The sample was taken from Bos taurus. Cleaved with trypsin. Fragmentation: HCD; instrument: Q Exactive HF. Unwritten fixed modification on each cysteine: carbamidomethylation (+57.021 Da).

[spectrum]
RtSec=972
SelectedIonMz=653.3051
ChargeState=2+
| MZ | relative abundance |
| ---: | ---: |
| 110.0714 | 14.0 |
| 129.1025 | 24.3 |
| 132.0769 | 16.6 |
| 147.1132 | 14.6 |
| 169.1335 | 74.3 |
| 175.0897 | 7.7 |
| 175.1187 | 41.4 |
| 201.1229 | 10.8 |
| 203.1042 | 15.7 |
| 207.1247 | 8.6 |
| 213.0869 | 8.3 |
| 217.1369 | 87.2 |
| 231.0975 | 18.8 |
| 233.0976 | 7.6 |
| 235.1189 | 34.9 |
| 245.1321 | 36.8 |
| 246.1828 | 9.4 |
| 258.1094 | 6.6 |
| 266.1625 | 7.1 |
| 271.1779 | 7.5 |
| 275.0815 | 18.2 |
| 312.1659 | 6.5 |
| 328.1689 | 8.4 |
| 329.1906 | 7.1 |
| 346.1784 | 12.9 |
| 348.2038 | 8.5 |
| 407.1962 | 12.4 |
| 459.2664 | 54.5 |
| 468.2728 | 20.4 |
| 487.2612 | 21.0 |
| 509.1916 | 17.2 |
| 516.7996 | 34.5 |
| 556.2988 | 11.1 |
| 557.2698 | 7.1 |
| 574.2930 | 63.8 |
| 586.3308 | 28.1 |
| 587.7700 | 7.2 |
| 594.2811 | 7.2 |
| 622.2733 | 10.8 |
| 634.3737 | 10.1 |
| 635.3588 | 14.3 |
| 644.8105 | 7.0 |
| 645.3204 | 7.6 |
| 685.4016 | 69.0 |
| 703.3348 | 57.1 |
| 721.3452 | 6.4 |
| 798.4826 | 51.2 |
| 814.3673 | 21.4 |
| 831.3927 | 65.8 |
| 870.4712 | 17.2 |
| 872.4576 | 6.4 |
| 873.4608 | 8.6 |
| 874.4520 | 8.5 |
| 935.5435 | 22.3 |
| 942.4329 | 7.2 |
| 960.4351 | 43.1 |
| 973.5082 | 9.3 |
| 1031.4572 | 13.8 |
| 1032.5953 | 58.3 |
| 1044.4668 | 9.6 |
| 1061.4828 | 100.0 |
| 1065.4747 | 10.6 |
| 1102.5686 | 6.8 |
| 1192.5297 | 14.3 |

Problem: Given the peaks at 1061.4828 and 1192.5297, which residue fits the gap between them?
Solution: Measured gap 131.0469 versus residue mass 131.0405: a match to methionine (M).

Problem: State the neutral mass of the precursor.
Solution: It is 1304.596 Da, since (m/z − 1.00728) × 2 gives that value.

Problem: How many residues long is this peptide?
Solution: A total of 11 residues.

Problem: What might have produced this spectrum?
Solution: LMTEQEN(deam)GNLR, probability 99%

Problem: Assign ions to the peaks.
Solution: 175.1187 y1, 203.1042 internal TE-CO, 213.0869 internal TE-H2O, 217.1369 a2, 231.0975 internal TE, 245.1321 b2, 258.1094 internal EQ, 271.1779 y2-NH3, 328.1689 b3-H2O, 346.1784 b3, 407.1962 y7-H2O 2+, 459.2664 y4, 557.2698 y5-NH3, 574.2930 y5, 703.3348 y6, 814.3673 y7-NH3, 831.3927 y7, 942.4329 y8-H2O, 960.4351 y8, 1061.4828 y9, 1192.5297 y10

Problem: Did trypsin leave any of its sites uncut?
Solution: None.

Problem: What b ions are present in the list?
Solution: b2 and b3.

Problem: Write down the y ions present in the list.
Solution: y1, y4, y5, y6, y7, y8, y9 and y10.

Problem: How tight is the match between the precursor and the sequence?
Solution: Referenced to the computed m/z of 653.3088, the error is -5.7 ppm.